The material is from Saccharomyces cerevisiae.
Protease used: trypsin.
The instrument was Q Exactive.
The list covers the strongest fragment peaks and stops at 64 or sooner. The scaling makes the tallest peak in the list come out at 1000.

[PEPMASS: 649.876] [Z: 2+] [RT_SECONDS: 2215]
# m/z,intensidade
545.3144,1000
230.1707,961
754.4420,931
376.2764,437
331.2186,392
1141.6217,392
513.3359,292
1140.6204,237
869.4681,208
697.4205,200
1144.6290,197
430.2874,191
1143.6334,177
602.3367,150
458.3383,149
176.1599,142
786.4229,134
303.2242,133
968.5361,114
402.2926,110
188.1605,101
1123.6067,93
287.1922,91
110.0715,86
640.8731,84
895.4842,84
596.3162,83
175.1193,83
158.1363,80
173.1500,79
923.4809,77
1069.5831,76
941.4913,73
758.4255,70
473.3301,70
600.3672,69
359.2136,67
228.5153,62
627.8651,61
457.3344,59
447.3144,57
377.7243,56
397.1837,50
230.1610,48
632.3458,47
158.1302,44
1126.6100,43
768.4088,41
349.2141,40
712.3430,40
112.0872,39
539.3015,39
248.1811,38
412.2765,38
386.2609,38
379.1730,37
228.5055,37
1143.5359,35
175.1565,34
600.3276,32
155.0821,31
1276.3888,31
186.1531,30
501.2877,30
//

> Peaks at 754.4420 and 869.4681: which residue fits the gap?
The gap comes to 115.0261. The residue that fits is aspartate (D), residue mass 115.0269.

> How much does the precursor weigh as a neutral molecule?
Computed: 1297.737 Da. Method: (m/z − 1.00728) × 2.

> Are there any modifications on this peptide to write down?
Yes, it bears a TMT 6/10/11-plex tag on the N-terminus and a TMT 6/10/11-plex tag on K8.

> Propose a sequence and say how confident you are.
[TMT6plex]-TVDGPSHK[TMT6plex], very high, 99%

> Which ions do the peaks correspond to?
mz,ion
110.07,immonium H
155.08,int GP
230.17,whole tag
303.22,a1
331.22,b1
349.21,y4++
376.28,y1
377.72,y5++
379.17,int GPSH
402.29,a2
412.28,b2-H2O
430.29,b2
513.34,y2
545.31,b3
600.37,y3
602.34,b4
640.87,p-H2O++
697.42,y4
754.44,y5
758.43,a6
768.41,b6-H2O
786.42,b6
869.47,y6
895.48,a7
923.48,b7
968.54,y7

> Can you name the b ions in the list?
b1, b2, b3, b4, b6 and b7.

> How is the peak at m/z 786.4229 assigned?
m/z 786.4229 is identified as b6, representing the first 6 residues (TVDGPS), charge 1+.

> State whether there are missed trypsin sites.
Count: 0.

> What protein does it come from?
Glyceraldehyde-3-phosphate dehydrogenase 1 (TDH1, P00360), residues 185 to 192 (not unique: other genes encoding it, 2).